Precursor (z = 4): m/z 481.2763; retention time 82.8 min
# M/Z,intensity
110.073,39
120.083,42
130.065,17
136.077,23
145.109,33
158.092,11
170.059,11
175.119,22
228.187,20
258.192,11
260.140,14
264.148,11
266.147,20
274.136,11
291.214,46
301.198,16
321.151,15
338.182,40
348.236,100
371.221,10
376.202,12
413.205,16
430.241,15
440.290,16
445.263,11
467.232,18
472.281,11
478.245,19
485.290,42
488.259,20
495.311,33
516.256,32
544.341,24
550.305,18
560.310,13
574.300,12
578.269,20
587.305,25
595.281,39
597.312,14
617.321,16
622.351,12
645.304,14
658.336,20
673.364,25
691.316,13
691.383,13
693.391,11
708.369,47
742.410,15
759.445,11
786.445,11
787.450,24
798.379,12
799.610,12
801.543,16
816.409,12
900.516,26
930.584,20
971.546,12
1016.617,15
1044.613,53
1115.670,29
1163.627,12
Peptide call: [iTRAQ4plex]-LGITK[iTRAQ4plex]ENAVIQEYR (0.99)
Modifications: an iTRAQ 4-plex tag on the N-terminus and an iTRAQ 4-plex tag on K5; Explained intensity: 27%; Bonds covered: 10 of 13; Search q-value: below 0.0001; Protein match: YHS domain-containing protein (DN052_08785, A0A2W1KH88); Location: 16-29; Species: Acidithiobacillus ferrooxidans; Observed mass: 1921.076 Da
Peak assignments: 1044.613 b7, 708.369 y5, 338.182 y2, 595.281 y4, 145.109 intact tag, 1115.670 b8, 136.077 immonium Y, 175.119 y1, 930.584 b6, 467.232 y3, 801.543 b5, 321.151 y2-NH3, 258.192 b1, 158.092 y1-NH3

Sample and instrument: Material from Acidithiobacillus ferrooxidans ATCC 53993 was analysed. Cells washed, sonicated; proteins precipitated, reduced (TCEP), alkylated (MMTS), trypsin-digested, iTRAQ 4-plex labelled (114 control, 115 adapted 100 mM CdSO4, 116 75 mM CdSO4 shock), pooled; nanoLC C18 250 min gradient, TripleTOF 5600 IDA. The sample: strain: ATCC 53993; material: cells; itraq mix: control (114), adapted to 100 mM CdSO4 (115), 60 min shock in 75 mM CdSO4 (116). The enzyme used for digestion was trypsin. Data acquired on TripleTOF 5600.